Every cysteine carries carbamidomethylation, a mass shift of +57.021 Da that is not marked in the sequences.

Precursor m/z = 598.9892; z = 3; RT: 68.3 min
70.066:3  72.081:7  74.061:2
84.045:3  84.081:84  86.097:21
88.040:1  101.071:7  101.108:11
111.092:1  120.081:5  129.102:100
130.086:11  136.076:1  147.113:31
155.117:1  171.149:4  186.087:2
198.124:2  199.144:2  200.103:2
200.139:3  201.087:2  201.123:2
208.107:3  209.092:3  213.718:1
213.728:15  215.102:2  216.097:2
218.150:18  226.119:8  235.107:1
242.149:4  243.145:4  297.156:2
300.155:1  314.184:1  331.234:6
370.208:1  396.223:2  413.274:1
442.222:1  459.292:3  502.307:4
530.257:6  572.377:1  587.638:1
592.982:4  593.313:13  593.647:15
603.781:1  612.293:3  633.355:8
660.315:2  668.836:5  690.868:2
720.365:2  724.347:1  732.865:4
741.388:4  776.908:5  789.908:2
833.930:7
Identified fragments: y1 at 147.113, y1(2+) at 74.061, y2 at 218.150, y3 at 331.234, y4 at 459.292, y5 at 572.377, y8(2+) at 502.307, y10(2+) at 633.355, y11(2+) at 690.868, y12(2+) at 741.388, y13(2+) at 776.908, y14(2+) at 833.930, b2 at 243.145, b3 at 314.184, b5 at 530.257, b10(2+) at 612.293, b11(2+) at 668.836, b12(2+) at 732.865, y1-18 at 129.102, y1-17 at 130.086, y2-18 at 200.139, y2-17 at 201.123, b2-17 at 226.119, b3-17 at 297.156, b10-17(2+) at 603.781, b12-17(2+) at 724.347, a1 at 101.108, precursor-18(3+) at 592.982, precursor-17(3+) at 593.313, internal NA at 186.087, internal QI at 242.149, internal QIQ at 370.208, imm. Q-17 at 84.045, imm. K-17 at 84.081, imm. L/I at 86.097, imm. D at 88.040, imm. Q at 101.071, imm. F at 120.081, precursor-17(3+) iso1 at 593.647
Proposed peptides:
- KNATDFDRFQIQLAK [99%]
Chemical formula: C80H127N23O24 | Calculated monoisotopic mass: 1793.9424 Da | Error: +1.9 ppm | Bond coverage: 11 of 14 | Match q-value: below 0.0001 | Source protein: Large subunit ribosomal protein L14e (CNAG_04799, J9VSL1) | Location: 106-120 | Precursor neutral mass: 1793.946 Da | Order not fixed by the main ion series: F6-D7, R8-Q10

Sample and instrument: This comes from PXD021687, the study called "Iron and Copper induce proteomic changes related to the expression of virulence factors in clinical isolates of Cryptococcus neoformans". The material is from Cryptococcus neoformans VNI. Experimental condition: strain: clinical isolate 2807 (VNI); material: cytoplasmic protein extract of yeast cells; medium: minimal medium. Proteolytic enzyme: trypsin. The mass spectrometer was Q Exactive HF.